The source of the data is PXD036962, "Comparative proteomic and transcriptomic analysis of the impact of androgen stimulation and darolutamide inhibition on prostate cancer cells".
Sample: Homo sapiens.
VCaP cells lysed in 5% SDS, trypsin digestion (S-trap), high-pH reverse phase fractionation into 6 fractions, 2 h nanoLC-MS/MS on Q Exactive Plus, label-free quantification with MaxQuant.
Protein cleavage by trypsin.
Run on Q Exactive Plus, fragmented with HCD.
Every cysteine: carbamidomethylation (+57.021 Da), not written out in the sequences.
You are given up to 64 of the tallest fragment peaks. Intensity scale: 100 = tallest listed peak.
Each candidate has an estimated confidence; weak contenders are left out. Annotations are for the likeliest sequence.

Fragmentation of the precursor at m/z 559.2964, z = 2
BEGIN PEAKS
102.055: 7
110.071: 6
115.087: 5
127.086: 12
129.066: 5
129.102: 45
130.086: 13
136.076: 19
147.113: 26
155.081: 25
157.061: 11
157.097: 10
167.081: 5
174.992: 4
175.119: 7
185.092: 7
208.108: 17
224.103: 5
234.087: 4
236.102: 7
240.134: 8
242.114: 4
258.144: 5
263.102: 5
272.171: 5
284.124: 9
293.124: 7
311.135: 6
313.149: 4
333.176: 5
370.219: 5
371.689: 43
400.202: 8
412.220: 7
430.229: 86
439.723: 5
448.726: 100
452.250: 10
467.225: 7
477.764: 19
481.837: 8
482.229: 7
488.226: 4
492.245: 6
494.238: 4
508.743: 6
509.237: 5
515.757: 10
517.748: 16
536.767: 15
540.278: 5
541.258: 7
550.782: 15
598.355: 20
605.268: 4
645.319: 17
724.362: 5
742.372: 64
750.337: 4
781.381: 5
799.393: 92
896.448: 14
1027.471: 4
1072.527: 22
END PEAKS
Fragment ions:
mz,ion
147.11,y1
598.36,y5
263.10,b2
129.10,y1-H2O
130.09,y1-NH3
550.78,precursor-NH3(2+)
102.06,immonium E
136.08,immonium Y
Call: (+27.99)-AYEKPPEKK (prob. 0.30)
Precursor neutral mass: 1116.578 Da